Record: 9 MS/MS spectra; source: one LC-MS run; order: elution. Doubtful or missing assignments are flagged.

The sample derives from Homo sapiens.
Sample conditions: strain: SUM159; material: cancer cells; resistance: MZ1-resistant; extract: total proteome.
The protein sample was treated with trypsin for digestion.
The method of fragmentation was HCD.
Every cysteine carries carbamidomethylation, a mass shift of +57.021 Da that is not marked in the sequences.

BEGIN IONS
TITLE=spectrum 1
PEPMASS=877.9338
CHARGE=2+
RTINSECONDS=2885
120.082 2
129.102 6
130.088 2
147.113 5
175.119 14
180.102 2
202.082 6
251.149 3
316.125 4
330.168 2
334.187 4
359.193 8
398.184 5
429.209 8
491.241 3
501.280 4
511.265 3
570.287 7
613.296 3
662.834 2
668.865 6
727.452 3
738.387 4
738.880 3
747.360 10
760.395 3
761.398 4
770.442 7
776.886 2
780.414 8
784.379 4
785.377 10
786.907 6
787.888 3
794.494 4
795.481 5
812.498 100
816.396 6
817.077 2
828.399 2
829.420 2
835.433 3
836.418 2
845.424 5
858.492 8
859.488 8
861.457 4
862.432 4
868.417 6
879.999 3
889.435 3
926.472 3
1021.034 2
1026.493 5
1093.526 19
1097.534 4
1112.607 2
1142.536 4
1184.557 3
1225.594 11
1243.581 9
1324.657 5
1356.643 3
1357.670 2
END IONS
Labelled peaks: 129.102 [y1-H2O] | 130.088 [y1-NH3] | 147.113 [y1] | 334.187 [b3-CH4SO] | 359.193 [y3] | 398.184 [b3] | 511.265 [b4] | 570.287 [y5] | 613.296 [y11-H2O^2+] | 747.360 [y13^2+] | 828.399 [b7] | 845.424 [prec-CH4SO^2+] | 868.417 [prec-H2O^2+] | 926.472 [y8] | 1142.536 [y10] | 1184.557 [b10] | 1225.594 [y11-H2O] | 1243.581 [y11] | 1356.643 [y12]
First choice: LM[Oxidation]HLTSEELNPNPDK at M+1
How sure: 99%
Share of listed intensity explained: 24%
Source protein: NudC domain-containing protein 1 (NUDCD1, Q96RS6)

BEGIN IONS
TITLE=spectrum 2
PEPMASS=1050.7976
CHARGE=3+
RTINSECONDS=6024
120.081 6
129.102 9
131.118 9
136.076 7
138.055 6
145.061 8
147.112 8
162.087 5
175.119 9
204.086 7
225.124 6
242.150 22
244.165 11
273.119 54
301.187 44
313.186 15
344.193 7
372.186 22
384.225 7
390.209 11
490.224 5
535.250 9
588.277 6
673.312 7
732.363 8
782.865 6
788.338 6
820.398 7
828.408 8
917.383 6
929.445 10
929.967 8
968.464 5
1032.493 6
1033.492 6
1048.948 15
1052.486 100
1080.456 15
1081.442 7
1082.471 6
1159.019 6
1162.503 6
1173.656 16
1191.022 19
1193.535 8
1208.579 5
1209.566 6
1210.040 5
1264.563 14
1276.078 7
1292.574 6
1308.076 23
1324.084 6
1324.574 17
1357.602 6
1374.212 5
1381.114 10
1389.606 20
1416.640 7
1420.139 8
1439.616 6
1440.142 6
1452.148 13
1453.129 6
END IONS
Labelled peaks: 120.081 [imm(F)] | 129.102 [y1-H2O] | 136.076 [imm(Y)] | 145.061 [b2] | 147.112 [y1] | 242.150 [internal-GAL] | 273.119 [b3] | 301.187 [y3] | 344.193 [a4] | 372.186 [b4] | 535.250 [b5] | 782.865 [y15^2+] | 820.398 [y8] | 1159.019 [y23-CH4SO^2+] | 1162.503 [y22^2+] | 1191.022 [y23^2+] | 1264.563 [y24^2+] | 1276.078 [y25-CH4SO^2+] | 1308.076 [y25^2+] | 1357.602 [y26-CH4SO^2+] | 1389.606 [y26^2+]
First choice: SGQVYSFGCNDEGALGRDTSVEGSEM[Oxidation]VPGK at M+1
How sure: 90%
Share of listed intensity explained: 41%
Source protein: Regulator of chromosome condensation (RCC1, P18754)

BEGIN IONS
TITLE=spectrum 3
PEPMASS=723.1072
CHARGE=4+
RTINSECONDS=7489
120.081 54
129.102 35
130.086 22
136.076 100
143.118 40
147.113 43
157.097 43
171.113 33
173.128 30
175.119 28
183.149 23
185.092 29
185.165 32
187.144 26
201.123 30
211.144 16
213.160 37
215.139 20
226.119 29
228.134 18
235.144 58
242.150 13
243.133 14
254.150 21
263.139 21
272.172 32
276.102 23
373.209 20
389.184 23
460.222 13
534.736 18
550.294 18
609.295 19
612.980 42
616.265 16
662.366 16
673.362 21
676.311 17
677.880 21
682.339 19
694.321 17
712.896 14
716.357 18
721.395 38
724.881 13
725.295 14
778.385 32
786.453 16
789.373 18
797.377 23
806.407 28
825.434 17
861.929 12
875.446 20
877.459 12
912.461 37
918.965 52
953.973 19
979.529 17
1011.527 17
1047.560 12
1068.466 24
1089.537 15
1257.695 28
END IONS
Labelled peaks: 120.081 [imm(F)] | 129.102 [y1-H2O] | 130.086 [y1-NH3] | 136.076 [imm(Y)] | 147.113 [y1] | 187.144 [y3^2+] | 276.102 [b2] | 389.184 [b3] | 460.222 [b4] | 612.980 [y15^3+] | 676.311 [b6-H2O] | 694.321 [b6] | 724.881 [y12^2+] | 806.407 [y13^2+] | 861.929 [y14-NH3^2+] | 918.965 [y15^2+]
First choice: M[Oxidation]QLASFLEDPQYQDQHSLHTEIIK at M+2
How sure: 90%
Share of listed intensity explained: 32%
Source protein: RAB11-binding protein RELCH (RELCH, Q9P260)

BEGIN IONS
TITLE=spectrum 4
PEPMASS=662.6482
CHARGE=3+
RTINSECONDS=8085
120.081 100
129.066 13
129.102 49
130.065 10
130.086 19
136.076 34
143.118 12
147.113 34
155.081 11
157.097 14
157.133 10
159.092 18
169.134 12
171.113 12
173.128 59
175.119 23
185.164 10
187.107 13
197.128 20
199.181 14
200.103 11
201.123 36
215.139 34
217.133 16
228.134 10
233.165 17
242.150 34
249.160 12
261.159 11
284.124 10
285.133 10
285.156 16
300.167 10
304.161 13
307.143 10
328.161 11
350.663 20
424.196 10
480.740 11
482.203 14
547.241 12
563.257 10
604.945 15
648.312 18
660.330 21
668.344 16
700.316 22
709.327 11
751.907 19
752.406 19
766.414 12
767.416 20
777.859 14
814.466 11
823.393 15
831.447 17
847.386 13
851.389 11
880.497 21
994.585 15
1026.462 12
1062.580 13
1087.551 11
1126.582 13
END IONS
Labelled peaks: 120.081 [imm(F)] | 129.102 [a1] | 130.086 [y1-NH3] | 147.113 [y1] | 157.097 [b1] | 228.134 [internal-VAG] | 285.156 [b2] | 307.143 [y2] | 350.663 [y5^2+] | 424.196 [y6^2+] | 480.740 [y7^2+] | 563.257 [y4] | 700.316 [y5] | 709.327 [y12^2+] | 777.859 [y13^2+] | 847.386 [y6] | 851.389 [y14^2+] | 1026.462 [b9]
First choice: [Carbamyl]-LQFHDVAGDIFHQQCK
How sure: 85%
Also possible: other (15%)
Share of listed intensity explained: 33%
Source protein: Glucose-6-phosphate 1-dehydrogenase (G6PD, P11413)

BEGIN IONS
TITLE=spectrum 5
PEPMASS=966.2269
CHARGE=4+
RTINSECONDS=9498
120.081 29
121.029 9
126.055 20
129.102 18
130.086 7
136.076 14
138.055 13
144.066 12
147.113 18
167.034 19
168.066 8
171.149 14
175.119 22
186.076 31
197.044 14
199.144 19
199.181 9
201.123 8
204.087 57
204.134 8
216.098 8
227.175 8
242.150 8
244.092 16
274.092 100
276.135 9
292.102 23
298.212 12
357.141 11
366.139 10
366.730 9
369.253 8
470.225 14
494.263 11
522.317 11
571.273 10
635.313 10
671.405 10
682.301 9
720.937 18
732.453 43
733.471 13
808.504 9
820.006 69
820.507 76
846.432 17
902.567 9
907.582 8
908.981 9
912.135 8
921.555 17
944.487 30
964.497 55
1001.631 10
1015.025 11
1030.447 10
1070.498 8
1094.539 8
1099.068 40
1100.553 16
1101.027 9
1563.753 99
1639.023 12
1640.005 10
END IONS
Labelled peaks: 120.081 [imm(F)] | 175.119 [y1] | 216.098 [a2] | 244.092 [b2] | 908.981 [y16^2+] | 912.135 [y25^3+] | 944.487 [y26^3+] | 1015.025 [y18^2+] | 1030.447 [b9] | 1099.068 [y20^2+]
First choice: ENLDPSNLM[Oxidation]PPPNQTPAPDQPFALSTVREESSIPR at M+1
How sure: 50%
Also possible: ENLDPSNLM[Oxidation]PPPN[Deamidated]QTPAPDQPFALSTVREESSIPR (5%); other (45%)
The 1 Da shift has two readings: isotope or deamidation.

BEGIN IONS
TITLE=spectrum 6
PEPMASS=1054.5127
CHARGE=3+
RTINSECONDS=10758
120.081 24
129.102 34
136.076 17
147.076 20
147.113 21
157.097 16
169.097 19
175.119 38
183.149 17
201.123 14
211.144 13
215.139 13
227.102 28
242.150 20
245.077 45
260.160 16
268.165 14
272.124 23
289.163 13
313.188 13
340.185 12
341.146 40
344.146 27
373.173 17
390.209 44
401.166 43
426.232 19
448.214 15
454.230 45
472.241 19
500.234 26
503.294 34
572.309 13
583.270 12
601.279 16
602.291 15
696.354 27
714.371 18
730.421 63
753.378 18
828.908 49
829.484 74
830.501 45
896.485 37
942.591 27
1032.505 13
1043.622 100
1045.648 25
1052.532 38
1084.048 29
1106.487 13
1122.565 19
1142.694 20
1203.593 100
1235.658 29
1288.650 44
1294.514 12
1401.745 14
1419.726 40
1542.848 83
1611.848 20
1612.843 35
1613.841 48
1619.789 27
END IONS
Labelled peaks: 120.081 [imm(F)] | 175.119 [y1] | 448.214 [y4] | 896.485 [b7] | 1032.505 [prec-CH4SO^3+] | 1122.565 [b9] | 1235.658 [b10] | 1294.514 [y12]
First choice: FRFNFLAPELPAVSEFSTSETM[Oxidation]GHSADR at M+2
How sure: 60%
Also possible: other (40%)

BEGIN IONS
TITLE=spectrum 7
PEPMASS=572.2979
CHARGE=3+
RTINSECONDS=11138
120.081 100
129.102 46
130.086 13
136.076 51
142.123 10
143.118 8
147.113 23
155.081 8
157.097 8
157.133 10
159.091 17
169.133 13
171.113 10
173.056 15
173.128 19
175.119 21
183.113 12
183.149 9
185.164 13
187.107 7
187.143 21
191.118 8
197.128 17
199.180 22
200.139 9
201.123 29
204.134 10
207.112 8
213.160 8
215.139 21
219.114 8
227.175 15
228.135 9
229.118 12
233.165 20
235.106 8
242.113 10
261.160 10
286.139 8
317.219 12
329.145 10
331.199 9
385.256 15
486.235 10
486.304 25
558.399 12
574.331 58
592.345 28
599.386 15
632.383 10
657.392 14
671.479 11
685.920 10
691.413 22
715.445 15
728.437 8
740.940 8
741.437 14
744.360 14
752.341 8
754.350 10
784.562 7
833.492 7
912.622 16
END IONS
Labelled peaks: 120.081 [imm(F)] | 129.102 [y1-H2O] | 130.086 [y1-NH3] | 147.113 [y1] | 187.107 [y2-NH3] | 204.134 [y2] | 242.113 [b3-H2O] | 317.219 [y3] | 592.345 [y5] | 691.413 [y6]
First choice: STAM[Oxidation]DTLSSLVFQLGK at M+1
How sure: 90%
Share of listed intensity explained: 26%
Source protein: Serine/threonine-protein kinase mTOR (MTOR, P42345)

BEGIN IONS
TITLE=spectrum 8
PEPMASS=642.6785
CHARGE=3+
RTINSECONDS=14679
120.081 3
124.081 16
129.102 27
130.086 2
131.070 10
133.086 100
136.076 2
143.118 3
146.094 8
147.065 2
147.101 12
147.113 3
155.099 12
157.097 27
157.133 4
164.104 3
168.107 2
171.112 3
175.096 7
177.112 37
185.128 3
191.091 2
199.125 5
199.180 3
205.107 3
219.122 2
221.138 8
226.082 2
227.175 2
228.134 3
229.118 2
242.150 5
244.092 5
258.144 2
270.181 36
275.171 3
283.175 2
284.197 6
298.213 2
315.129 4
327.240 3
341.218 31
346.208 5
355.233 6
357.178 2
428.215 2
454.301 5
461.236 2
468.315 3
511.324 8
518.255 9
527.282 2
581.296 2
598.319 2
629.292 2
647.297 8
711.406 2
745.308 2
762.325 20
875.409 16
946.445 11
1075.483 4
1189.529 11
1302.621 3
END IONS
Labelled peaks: 129.102 [a1] | 130.086 [y1-NH3] | 143.118 [internal-IG-CO] | 147.113 [y1] | 157.097 [b1] | 157.133 [internal-LA-CO] | 171.112 [internal-IG] | 185.128 [internal-LA] | 199.180 [internal-LI-CO] | 226.082 [internal-NE-H2O] | 227.175 [internal-LI] | 228.134 [internal-IN] | 229.118 [internal-LD] | 242.150 [internal-AIG] | 244.092 [internal-NE] | 258.144 [y2-NH3] | 270.181 [b2] | 275.171 [y2] | 284.197 [internal-IGL] | 298.213 [internal-LAI] | 315.129 [internal-NEA] | 341.218 [b3] | 346.208 [y3] | 355.233 [internal-LAIG] | 357.178 [internal-INE] | 428.215 [internal-INEA] | 454.301 [b4] | 461.236 [y4] | 511.324 [b5] | 518.255 [y5] | 629.292 [y6-H2O] | 647.297 [y6] | 762.325 [y7] | 875.409 [y8] | 946.445 [y9] | 1075.483 [y10] | 1189.529 [y11] | 1302.621 [y12]
First choice: [Carbamyl]-ILAIGLINEALDEGDAQK
How sure: 90%
Share of listed intensity explained: 54%
Source protein: Ras GTPase-activating-like protein IQGAP1 (IQGAP1, P46940)

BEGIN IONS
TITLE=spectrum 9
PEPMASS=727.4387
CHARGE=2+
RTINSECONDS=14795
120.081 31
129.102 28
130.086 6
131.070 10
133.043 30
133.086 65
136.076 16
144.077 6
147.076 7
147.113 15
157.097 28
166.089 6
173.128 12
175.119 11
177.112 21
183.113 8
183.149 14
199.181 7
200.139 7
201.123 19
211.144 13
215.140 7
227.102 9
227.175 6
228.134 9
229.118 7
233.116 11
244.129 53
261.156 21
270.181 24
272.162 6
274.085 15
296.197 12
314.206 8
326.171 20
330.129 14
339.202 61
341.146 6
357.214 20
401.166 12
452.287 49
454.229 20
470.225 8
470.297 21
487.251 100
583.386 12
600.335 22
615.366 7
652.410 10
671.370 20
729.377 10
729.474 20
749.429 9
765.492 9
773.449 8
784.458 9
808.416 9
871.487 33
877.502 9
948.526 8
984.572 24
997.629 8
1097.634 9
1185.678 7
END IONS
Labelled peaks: 129.102 [a1] | 130.086 [y1-NH3] | 147.113 [y1] | 157.097 [b1] | 173.128 [internal-LS-CO] | 183.113 [internal-LS-H2O] | 183.149 [internal-LP-CO] | 199.181 [internal-LI-CO] | 201.123 [internal-LS] | 211.144 [internal-LP] | 227.102 [internal-PE] | 227.175 [internal-LI] | 244.129 [y2-NH3] | 261.156 [y2] | 270.181 [b2] | 272.162 [internal-SIA] | 296.197 [internal-LSL-H2O] | 314.206 [internal-LSL] | 339.202 [b3-H2O] | 341.146 [internal-PEN] | 357.214 [b3] | 452.287 [b4-H2O] | 454.229 [internal-LPEN] | 470.225 [y4-NH3] | 470.297 [b4] | 487.251 [y4] | 583.386 [b5] | 600.335 [y5] | 671.370 [y6] | 765.492 [b7-H2O] | 784.458 [y7] | 871.487 [y8] | 984.572 [y9]
First choice: [Carbamyl]-LLSLISIALPENK
How sure: 90%
Share of listed intensity explained: 63%
Source protein: E3 ubiquitin-protein ligase HUWE1 (HUWE1, Q7Z6Z7)